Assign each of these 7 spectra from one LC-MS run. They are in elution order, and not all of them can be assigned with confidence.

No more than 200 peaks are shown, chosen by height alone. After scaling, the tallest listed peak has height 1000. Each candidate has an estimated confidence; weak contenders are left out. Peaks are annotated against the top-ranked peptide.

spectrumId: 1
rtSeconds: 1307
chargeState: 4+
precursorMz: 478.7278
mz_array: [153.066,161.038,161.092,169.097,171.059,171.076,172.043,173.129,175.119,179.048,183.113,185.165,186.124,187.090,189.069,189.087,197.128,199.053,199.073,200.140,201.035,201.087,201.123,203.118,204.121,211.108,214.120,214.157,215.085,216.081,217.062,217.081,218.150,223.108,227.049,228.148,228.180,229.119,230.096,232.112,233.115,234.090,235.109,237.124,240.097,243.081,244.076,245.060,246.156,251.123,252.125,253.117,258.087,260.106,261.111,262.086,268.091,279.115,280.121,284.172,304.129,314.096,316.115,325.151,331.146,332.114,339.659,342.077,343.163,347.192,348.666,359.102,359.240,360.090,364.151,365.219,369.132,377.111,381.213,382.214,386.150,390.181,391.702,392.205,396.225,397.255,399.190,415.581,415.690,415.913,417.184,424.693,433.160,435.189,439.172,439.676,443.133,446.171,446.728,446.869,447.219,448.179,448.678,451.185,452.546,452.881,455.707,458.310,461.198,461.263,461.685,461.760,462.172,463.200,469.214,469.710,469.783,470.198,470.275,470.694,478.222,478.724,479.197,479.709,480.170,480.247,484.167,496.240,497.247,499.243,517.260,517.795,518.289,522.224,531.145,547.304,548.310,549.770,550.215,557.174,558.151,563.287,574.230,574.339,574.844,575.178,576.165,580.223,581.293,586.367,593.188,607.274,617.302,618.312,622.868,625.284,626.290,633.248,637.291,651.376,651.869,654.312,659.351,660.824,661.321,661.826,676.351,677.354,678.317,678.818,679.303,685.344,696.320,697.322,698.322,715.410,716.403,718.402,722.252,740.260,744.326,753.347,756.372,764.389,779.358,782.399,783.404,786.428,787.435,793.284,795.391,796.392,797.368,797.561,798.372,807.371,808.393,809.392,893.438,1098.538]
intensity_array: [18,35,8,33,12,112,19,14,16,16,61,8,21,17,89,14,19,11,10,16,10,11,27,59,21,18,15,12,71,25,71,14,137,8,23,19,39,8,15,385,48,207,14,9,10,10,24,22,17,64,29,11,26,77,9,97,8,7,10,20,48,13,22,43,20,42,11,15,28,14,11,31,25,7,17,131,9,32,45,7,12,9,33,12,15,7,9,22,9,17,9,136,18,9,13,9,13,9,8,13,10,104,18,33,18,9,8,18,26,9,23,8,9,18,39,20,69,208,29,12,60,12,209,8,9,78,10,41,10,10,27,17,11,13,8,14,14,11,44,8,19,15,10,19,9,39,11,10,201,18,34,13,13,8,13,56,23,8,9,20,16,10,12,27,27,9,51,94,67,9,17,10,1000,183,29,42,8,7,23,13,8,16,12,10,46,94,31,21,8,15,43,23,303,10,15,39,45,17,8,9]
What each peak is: no assignments
First choice: none found

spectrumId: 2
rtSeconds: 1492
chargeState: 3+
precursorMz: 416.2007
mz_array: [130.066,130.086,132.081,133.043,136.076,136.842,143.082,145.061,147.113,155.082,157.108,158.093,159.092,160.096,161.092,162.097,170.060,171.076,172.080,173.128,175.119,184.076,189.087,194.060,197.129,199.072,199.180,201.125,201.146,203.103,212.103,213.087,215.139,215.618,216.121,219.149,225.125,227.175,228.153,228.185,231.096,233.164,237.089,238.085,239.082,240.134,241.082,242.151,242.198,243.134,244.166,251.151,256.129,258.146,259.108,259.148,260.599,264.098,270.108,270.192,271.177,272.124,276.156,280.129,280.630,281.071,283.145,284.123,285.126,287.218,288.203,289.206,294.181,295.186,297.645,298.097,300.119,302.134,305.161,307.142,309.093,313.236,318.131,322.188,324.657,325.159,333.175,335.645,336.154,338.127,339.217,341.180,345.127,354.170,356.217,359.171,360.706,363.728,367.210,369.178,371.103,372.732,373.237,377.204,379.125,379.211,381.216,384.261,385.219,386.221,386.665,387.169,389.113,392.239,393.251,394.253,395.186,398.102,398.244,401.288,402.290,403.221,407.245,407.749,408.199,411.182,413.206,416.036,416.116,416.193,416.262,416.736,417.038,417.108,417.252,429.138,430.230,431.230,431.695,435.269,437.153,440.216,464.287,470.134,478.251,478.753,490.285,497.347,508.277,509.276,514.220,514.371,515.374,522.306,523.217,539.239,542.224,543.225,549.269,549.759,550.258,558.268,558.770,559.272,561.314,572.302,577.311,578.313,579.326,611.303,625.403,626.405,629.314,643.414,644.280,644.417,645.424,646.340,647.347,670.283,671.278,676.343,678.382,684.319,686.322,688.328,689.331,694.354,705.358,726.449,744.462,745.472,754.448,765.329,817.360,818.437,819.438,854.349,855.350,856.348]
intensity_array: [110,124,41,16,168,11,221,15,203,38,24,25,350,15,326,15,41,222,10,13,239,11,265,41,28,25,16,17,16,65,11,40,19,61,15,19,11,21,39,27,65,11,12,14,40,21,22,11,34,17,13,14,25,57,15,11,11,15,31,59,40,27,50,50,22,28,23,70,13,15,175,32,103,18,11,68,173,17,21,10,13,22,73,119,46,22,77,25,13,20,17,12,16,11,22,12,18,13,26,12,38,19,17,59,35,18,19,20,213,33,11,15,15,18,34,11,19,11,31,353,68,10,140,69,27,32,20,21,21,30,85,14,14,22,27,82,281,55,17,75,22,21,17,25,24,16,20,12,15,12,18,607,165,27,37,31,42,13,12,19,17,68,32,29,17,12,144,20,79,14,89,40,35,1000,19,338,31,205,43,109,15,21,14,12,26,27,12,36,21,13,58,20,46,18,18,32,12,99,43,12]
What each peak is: 147.113 y(1), 294.181 y(2), 393.251 y(3), 197.129 y(3)++, 508.277 y(4), 765.329 y(6), 431.695 y(7)++, 270.192 b(2), 385.219 b(3), 854.349 b(7), 130.086 y(1)-NH3, 367.210 b(3)-H2O, 242.198 a(2), 133.043 imm. C(cam), 295.186 y(2) isotope, 386.221 b(3) isotope, 394.253 y(3) isotope, 855.350 b(7) isotope, 856.348 b(7) 2nd isotope
First choice: RIDPD[Dehydrated]C[Carbamidomethyl]DVFK (outside chance); else RIDPDC[Carbamidomethyl]D[Dehydrated]VFK (outside chance)

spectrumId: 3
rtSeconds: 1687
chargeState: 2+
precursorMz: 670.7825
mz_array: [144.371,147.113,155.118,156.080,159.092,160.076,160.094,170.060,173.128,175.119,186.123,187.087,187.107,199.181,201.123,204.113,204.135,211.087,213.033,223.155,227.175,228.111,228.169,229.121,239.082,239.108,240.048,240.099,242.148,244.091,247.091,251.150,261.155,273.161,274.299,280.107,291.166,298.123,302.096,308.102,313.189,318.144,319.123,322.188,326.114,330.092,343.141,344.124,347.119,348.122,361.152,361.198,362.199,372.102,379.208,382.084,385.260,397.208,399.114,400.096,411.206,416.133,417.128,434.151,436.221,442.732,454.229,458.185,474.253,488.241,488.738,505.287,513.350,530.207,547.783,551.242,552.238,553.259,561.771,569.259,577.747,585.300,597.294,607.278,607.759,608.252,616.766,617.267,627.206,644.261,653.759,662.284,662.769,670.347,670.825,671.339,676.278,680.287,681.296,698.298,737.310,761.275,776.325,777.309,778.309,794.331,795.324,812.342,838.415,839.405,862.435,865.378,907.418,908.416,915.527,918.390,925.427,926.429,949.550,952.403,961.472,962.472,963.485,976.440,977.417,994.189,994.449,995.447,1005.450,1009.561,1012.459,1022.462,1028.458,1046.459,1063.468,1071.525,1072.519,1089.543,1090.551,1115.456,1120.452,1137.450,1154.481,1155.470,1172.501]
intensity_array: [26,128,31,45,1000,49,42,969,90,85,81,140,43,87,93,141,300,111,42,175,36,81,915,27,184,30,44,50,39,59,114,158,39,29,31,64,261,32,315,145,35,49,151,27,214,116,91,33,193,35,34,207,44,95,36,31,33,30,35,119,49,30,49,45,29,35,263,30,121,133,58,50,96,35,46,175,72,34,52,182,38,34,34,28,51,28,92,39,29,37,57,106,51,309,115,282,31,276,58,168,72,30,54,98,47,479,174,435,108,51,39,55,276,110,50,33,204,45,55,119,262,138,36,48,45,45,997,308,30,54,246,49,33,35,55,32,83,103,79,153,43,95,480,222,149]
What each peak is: no assignments
First choice: unassigned

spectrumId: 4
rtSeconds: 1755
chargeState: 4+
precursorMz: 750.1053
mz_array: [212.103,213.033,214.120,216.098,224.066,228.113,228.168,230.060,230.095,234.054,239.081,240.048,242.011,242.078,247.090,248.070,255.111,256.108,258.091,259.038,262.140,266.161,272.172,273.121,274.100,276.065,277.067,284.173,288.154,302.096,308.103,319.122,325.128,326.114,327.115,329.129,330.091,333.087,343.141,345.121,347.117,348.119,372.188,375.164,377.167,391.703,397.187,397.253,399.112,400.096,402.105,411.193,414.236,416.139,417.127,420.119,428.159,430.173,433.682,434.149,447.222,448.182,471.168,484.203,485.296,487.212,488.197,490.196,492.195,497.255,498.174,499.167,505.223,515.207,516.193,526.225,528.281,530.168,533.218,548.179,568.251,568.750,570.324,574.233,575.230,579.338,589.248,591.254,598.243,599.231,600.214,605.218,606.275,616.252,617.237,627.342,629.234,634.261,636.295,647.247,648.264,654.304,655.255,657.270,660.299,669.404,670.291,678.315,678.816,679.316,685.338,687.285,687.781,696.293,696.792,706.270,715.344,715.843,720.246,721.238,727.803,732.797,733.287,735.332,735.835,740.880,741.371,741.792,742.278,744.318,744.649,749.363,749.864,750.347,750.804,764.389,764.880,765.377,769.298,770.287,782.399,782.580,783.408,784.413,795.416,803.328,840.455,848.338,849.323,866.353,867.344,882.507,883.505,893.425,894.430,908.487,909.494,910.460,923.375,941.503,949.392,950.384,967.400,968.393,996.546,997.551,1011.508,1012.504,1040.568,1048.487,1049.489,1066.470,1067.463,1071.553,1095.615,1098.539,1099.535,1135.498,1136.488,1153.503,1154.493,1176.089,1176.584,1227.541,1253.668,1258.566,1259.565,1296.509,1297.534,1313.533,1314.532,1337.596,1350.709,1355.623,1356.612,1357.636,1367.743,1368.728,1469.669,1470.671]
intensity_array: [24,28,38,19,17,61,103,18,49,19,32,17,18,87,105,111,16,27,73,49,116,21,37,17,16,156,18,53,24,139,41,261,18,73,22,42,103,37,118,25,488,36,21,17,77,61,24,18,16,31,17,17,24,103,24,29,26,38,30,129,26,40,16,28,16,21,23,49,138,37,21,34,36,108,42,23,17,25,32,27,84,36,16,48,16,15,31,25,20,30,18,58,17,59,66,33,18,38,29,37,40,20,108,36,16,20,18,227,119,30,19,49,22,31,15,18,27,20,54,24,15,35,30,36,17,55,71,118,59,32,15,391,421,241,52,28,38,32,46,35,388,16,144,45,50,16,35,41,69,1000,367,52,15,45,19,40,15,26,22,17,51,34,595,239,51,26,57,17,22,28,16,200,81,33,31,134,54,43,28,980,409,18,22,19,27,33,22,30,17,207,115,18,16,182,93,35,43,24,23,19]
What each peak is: 284.173 y(2), 397.253 y(3), 782.399 y(6), 391.703 y(6)++, 910.460 y(7), 1011.508 y(8), 1098.539 y(9), 1258.566 y(10), 1355.623 y(11), 678.315 y(11)++, 1469.669 y(12), 735.332 y(12)++, 1176.089 y(20)++, 276.065 b(2), 333.087 b(3), 420.119 b(4), 548.179 b(5), 647.247 b(6), 803.328 b(8), 715.344 b(13)++, 764.880 b(14)++, 1357.636 b(24)++, 266.161 y(2)-H2O, 893.425 y(7)-NH3, 447.222 y(7)-NH3++, 497.255 y(8)-H2O++, 402.105 b(4)-H2O, 530.168 b(5)-H2O, 629.234 b(6)-H2O, 248.070 a(2), 277.067 b(2) isotope, 678.816 y(11)++ isotope, 679.316 y(11)++ 2nd isotope, 715.843 b(13)++ isotope, 735.835 y(12)++ isotope, 765.377 b(14)++ isotope, 783.408 y(6) isotope, 784.413 y(6) 2nd isotope, 894.430 y(7)-NH3 isotope, 1012.504 y(8) isotope, 1099.535 y(9) isotope, 1176.584 y(20)++ isotope, 1259.565 y(10) isotope, 1470.671 y(12) isotope
First choice: DC[Carbamidomethyl]GSQVGVVK[Carbamidomethyl]EVNVNPC[Carbamidomethyl]STQPC[Carbamidomethyl]QLHK (outside chance)

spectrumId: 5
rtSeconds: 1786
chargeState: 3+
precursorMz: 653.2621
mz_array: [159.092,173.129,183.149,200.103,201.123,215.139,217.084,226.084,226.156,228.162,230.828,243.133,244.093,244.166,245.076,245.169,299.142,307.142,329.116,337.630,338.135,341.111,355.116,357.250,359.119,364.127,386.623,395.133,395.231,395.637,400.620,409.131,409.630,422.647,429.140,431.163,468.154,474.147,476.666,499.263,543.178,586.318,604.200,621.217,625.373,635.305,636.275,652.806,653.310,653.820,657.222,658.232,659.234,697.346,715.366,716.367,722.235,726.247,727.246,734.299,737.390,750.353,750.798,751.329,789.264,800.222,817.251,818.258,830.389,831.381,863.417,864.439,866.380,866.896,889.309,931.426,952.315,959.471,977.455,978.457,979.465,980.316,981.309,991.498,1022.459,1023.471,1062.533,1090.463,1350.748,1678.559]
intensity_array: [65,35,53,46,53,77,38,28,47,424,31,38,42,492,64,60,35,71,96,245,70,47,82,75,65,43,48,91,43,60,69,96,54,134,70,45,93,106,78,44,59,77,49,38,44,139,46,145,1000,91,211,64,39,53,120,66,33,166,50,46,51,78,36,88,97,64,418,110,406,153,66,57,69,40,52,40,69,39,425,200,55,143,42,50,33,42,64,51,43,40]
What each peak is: 244.166 y(2), 357.250 y(3), 586.318 y(5), 715.366 y(6), 830.389 y(7), 977.455 y(8), 429.140 b(3), 543.178 b(5), 657.222 b(6), 329.116 b(6)++, 817.251 b(7), 409.131 b(7)++, 980.316 b(8), 226.156 y(2)-H2O, 697.346 y(6)-H2O, 468.154 b(4)-H2O, 800.222 b(7)-NH3, 400.620 b(7)-NH3++, 789.264 a(7), 952.315 a(8), 217.084 int(DE-CO), 226.084 int(EN-H2O), 244.093 int(EN), 245.076 int(DE), 341.111 int(DEN-H2O), 359.119 int(DEN), 474.147 int(DEND), 245.169 y(2) isotope, 409.630 b(7)++ isotope, 716.367 y(6) isotope, 818.258 b(7) isotope, 978.457 y(8) isotope, 979.465 y(8) 2nd isotope
First choice: C[Carbamidomethyl]MHGGNC[Carbamidomethyl]YFDENDLPK with an M+1 precursor (secure)
PTMs: carbamidomethylation on C1 and carbamidomethylation on C7
Theoretical neutral mass: 1955.7601 Da
Matched intensity: 45%
Backbone bonds with an ion: 10 of 15

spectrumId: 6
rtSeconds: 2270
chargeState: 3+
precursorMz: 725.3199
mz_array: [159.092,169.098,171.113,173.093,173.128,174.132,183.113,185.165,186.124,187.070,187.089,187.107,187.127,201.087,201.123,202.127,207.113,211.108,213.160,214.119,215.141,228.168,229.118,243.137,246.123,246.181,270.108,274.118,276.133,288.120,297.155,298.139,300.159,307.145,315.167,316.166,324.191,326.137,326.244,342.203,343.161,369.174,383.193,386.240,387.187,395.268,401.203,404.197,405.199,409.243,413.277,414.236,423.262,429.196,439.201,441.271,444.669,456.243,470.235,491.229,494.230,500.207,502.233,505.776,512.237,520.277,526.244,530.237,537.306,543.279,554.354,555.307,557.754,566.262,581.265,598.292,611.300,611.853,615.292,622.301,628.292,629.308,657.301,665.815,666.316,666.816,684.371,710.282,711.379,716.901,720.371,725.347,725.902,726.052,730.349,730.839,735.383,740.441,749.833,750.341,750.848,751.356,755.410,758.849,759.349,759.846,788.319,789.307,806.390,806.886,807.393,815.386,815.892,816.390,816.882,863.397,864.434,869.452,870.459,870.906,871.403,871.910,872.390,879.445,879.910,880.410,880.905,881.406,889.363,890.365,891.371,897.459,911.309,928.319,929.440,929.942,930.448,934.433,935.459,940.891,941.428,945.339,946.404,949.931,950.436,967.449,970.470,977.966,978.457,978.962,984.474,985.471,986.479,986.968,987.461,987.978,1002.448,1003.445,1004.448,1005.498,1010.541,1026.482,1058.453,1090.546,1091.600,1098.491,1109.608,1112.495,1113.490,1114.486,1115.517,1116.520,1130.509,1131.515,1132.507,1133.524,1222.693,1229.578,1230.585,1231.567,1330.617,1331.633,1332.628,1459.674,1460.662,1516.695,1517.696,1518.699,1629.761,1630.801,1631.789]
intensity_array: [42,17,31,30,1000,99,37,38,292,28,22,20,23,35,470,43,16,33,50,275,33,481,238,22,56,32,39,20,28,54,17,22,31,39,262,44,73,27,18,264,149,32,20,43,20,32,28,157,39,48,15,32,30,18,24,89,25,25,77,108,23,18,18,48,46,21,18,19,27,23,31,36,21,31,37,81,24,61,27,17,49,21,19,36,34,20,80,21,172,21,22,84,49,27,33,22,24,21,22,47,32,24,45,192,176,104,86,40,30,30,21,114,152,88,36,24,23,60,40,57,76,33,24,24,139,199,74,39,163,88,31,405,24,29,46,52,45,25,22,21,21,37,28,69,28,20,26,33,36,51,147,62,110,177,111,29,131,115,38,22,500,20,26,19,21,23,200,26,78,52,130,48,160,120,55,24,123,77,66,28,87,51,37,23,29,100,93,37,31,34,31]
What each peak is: 246.181 y(2), 409.243 y(3), 537.306 y(4), 684.371 y(5), 755.410 y(6), 869.452 y(7), 984.474 y(8), 1115.517 y(9), 201.087 b(2), 500.207 b(5), 945.339 b(10), 228.168 y(2)-H2O, 520.277 y(4)-NH3, 967.449 y(8)-NH3, 1098.491 y(9)-NH3, 928.319 b(10)-NH3, 173.093 a(2), 870.459 y(7) isotope, 985.471 y(8) isotope, 1116.520 y(9) isotope
First choice: AEGNQGC[Carbamidomethyl]NGGLMDNAFQYVK with an M+1 precursor (probable)
PTMs: carbamidomethylation on C7
Theoretical neutral mass: 2171.9364 Da
Matched intensity: 11%
Backbone bonds with an ion: 11 of 19

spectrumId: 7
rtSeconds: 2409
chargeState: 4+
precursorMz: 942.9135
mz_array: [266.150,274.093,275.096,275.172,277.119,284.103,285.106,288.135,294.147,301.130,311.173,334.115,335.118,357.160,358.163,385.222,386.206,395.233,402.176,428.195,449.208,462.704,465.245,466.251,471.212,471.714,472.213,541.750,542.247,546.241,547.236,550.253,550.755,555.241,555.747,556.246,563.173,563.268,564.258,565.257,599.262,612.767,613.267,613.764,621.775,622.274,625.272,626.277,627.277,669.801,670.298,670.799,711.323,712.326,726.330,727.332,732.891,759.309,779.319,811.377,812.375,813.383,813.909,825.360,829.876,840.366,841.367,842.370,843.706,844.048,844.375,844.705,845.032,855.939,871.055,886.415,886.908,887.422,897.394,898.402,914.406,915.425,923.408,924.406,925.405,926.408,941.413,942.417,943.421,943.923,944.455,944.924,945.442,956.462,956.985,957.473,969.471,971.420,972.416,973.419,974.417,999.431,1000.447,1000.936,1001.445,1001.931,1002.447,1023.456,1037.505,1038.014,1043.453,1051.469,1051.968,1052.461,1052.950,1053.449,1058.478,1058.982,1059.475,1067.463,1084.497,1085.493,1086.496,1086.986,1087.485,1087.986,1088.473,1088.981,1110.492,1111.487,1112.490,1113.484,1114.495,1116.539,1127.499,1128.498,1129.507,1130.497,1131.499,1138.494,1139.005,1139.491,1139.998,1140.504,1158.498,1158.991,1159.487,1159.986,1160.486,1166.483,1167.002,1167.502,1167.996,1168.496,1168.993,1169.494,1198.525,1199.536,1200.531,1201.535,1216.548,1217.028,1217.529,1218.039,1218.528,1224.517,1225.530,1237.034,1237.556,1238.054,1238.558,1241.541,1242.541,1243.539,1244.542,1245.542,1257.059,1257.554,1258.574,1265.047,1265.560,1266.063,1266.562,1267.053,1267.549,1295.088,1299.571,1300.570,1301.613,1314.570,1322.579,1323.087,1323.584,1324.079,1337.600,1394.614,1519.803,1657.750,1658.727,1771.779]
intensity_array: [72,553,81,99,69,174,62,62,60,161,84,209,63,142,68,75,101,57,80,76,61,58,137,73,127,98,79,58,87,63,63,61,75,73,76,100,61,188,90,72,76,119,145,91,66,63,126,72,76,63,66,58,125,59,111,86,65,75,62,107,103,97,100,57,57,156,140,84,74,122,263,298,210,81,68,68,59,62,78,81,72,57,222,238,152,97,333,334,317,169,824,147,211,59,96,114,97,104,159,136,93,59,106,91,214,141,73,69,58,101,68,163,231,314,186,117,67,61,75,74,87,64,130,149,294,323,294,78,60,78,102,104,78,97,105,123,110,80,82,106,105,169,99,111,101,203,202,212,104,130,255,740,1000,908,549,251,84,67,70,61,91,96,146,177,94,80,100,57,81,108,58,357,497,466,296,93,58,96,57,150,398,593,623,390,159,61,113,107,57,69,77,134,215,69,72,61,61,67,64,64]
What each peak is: 275.172 y(2), 563.268 y(4), 811.377 y(6), 971.420 y(7), 1084.497 y(8), 1198.525 y(9), 1000.447 y(15)++, 1086.496 y(17)++, 1166.483 y(18)++, 465.245 b(4), 625.272 b(5), 726.330 b(6), 840.366 b(7), 471.212 b(8)++, 1127.499 b(9), 564.258 b(9)++, 1241.541 b(10), 669.801 b(11)++, 385.222 y(3)-H2O, 386.206 y(3)-NH3, 546.241 y(4)-NH3, 1067.463 y(8)-NH3, 923.408 b(8)-H2O, 924.406 b(8)-NH3, 462.704 b(8)-NH3++, 1110.492 b(9)-NH3, 555.241 b(9)-H2O++, 555.747 b(9)-NH3++, 1224.517 b(10)-NH3, 612.767 b(10)-NH3++, 812.375 a(7), 311.173 int(NPV), 357.160 int(PVC[Carbamidomethyl]), 402.176 int(NTW), 428.195 int(PVC[Carbamidomethyl]A), 358.163 int(PVC[Carbamidomethyl]) isotope, 466.251 b(4) isotope, 471.714 b(8)++ isotope, 472.213 b(8)++ 2nd isotope, 556.246 b(9)-NH3++ isotope, 613.267 b(10)-NH3++ isotope, 613.764 b(10)-NH3++ 2nd isotope, 626.277 b(5) isotope, 670.298 b(11)++ isotope, 670.799 b(11)++ 2nd isotope, 727.332 b(6) isotope, 813.383 a(7) isotope, 841.367 b(7) isotope, 842.370 b(7) 2nd isotope, 925.405 b(8)-NH3 isotope, 926.408 b(8)-NH3 2nd isotope, 1085.493 y(8) isotope, 1111.487 b(9)-NH3 isotope, 1112.490 b(9)-NH3 2nd isotope, 1113.484 b(9)-NH3 3rd isotope, 1128.498 b(9) isotope, 1129.507 b(9) 2nd isotope, 1199.536 y(9) isotope, 1200.531 y(9) 2nd isotope, 1201.535 y(9) 3rd isotope, 1225.530 b(10)-NH3 isotope, 1242.541 b(10) isotope, 1243.539 b(10) 2nd isotope, 1244.542 b(10) 3rd isotope
First choice: DVLHC[Carbamidomethyl]TNTWNPVC[Carbamidomethyl]ATDDITYH[Carbamidomethyl]NIC[Carbamidomethyl]TFC[Carbamidomethyl]QQK (uncertain); else DVLHC[Carbamidomethyl]TNTWNPVC[Carbamidomethyl]ATD[Carbamidomethyl]DITYHNIC[Carbamidomethyl]TFC[Carbamidomethyl]QQK (outside chance); else DVLHC[Carbamidomethyl]TNTWNPVC[Carbamidomethyl]ATDD[Carbamidomethyl]ITYHNIC[Carbamidomethyl]TFC[Carbamidomethyl]QQK (outside chance)

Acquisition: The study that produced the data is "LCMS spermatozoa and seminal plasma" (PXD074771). Species of origin: Equus caballus. Paired proteomic comparison of seminal plasma and spermatozoa fractions obtained from the same ejaculates of adult stallions. The aim is to compare abundance-based functional specialization between the two semen compartments. Ejaculates separated into seminal plasma and sperm pellet; proteins digested and analysed by Vanquish nanoLC with Orbitrap Exploris 240 in DDA mode; Sequest HT search against horse UniProt proteome, 1% FDR. Digestion enzyme: trypsin. Frag. method: HCD.